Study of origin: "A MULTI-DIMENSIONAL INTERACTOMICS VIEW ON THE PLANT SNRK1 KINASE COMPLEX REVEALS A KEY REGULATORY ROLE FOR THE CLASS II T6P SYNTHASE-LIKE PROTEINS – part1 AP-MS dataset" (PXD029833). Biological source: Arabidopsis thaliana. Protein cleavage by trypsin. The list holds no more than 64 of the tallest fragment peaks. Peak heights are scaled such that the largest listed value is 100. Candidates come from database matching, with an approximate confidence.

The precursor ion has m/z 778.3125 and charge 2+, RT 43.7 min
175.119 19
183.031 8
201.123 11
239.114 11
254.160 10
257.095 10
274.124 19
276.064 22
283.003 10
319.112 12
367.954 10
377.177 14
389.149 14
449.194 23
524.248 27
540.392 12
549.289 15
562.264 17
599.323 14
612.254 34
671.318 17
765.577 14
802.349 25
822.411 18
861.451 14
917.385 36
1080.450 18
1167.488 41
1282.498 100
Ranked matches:
1) LC[+57.0215]DSYDMFFSDR, probability 99%
Modifications: carbamidomethylation on C2
Calculated mass: 1554.6119 Da
Mass error: -0.9 ppm
Matched intensity: 59%
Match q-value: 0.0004
Observed mass: 1554.610 Da
Identified fragments: 175.119 (y1) | 377.177 (y3) | 524.248 (y4) | 671.318 (y5) | 802.349 (y6) | 917.385 (y7) | 1080.450 (y8) | 1167.488 (y9) | 1282.498 (y10) | 274.124 (b2) | 389.149 (b3) | 276.064 (internal C[+57.0215]D)